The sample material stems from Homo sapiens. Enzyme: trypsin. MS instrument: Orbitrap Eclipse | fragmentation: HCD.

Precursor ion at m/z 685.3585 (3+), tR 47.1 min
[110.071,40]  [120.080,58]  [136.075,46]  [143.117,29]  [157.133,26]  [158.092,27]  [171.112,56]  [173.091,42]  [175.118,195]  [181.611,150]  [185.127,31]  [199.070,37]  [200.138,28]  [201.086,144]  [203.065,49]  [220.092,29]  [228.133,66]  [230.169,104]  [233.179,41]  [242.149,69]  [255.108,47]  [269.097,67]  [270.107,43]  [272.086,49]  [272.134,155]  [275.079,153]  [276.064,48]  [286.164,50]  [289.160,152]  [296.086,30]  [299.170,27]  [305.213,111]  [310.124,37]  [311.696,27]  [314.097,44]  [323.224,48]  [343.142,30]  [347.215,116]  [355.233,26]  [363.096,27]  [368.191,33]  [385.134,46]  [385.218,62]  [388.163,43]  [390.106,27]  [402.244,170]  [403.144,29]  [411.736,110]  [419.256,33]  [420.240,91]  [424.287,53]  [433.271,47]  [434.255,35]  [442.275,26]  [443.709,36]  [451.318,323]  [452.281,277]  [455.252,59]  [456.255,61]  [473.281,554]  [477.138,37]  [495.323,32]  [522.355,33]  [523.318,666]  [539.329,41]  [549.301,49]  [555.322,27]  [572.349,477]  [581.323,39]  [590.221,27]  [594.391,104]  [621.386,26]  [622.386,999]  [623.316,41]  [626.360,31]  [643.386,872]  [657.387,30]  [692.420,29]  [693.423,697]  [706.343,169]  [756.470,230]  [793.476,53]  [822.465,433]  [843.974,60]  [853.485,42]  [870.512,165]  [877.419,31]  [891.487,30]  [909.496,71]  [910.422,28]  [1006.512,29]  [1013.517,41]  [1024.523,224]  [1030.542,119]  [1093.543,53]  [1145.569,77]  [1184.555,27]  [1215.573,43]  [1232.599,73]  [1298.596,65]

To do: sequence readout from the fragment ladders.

Precursor neutral mass is 2053.054 Da (m/z 685.3585, charge state 3+).

From the C-terminus, the y series, with water plus one proton (19.018) as its origin:
y1 175.118: +156.100 = R
y2 289.160: +114.042 = N
y3 402.244: +113.084 = L/I
y4 473.281: +71.037 = A
y5 572.349: +99.068 = V
y6 643.386: +71.037 = A
y7 756.470: +113.084 = L/I
y8 870.512: +114.042 = N
y9 1030.542: +160.030 = C(+57.02)
y10 1145.569: +115.027 = D
y11 1232.599: +87.030 = S
MH+ minus the last y ion: 821.46 = a gap (residues unknown)

b ions, from the N-terminus, starting at a proton (1.007):
b1 452.281: +451.274 = F with the terminal +304.21
b2 523.318: +71.037 = A
b3 622.386: +99.068 = V
b4 693.423: +71.037 = A
b5 822.465: +129.042 = E
b6 909.496: +87.031 = S
b7 1024.523: +115.027 = D
b8 1184.555: +160.032 = C(+57.02)
b9 1298.596: +114.041 = N

The peptide assignment is [TMTpro]-FAVAESDC[Carbamidomethyl]NLAVALNR, for which the calculated mass is 2053.059 Da. Note that the steps do not separate L from I.

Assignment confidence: 99%
Assigned peaks: immonium F = 120.080, int(AV-CO) = 143.117, int(LA-CO) = 157.133, y1-NH3 = 158.092, int(AV) = 171.112, int(AE-CO) = 173.091, y1 = 175.118, int(LA) = 185.127, int(NL-CO) = 200.138, int(AE) = 201.086, int(SD) = 203.065, int(NL) = 228.133, int(AVA) = 242.149, y2-NH3 = 272.134, int(C[Carbamidomethyl]N) = 275.079, int(DC[Carbamidomethyl]) = 276.064, y2 = 289.160, int(NLA) = 299.170, whole tag = 305.213, int(LAVA) = 355.233, int(SDC[Carbamidomethyl]) = 363.096, y3-NH3 = 385.218, int(C[Carbamidomethyl]NL) = 388.163, int(DC[Carbamidomethyl]N) = 390.106, y3 = 402.244, int(AESD) = 403.144, a1 = 424.287, b1 = 452.281, y4-NH3 = 456.255, y4 = 473.281, int(SDC[Carbamidomethyl]N) = 477.138, a2 = 495.323, b2 = 523.318, y5-NH3 = 555.322, y5 = 572.349, a3 = 594.391, b3 = 622.386, y6-NH3 = 626.360, y6 = 643.386, b4 = 693.423, y7 = 756.470, b5 = 822.465, y8-NH3 = 853.485, y8 = 870.512, b6-H2O = 891.487, b6 = 909.496, b7-H2O = 1006.512, y9-NH3 = 1013.517, b7 = 1024.523, y9 = 1030.542, y10 = 1145.569, b8 = 1184.555, y11-NH3 = 1215.573, y11 = 1232.599, b9 = 1298.596